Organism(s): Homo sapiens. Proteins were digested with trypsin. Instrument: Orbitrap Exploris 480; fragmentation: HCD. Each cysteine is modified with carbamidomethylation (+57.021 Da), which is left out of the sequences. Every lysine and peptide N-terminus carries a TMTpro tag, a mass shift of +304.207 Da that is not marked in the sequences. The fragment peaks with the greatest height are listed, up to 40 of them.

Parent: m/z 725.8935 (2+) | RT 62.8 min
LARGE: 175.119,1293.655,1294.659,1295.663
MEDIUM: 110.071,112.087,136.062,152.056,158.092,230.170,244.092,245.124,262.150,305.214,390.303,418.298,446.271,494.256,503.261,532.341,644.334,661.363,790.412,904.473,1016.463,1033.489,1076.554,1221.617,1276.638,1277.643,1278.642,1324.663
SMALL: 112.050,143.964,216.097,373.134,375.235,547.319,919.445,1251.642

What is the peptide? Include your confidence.
INEENTAISR
Match confidence: very strong

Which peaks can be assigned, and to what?
175.12  y1
262.15  y2
375.24  y3
446.27  y4
547.32  y5
661.36  y6
919.45  y8
1033.49  y9
418.30  b1
532.34  b2
904.47  b5
1076.55  b7
158.09  y1-NH3
245.12  y2-NH3
644.33  y6-NH3
1016.46  y9-NH3
390.30  a1
373.13  internal NEE
112.09  immonium R-NH3
305.21  intact tag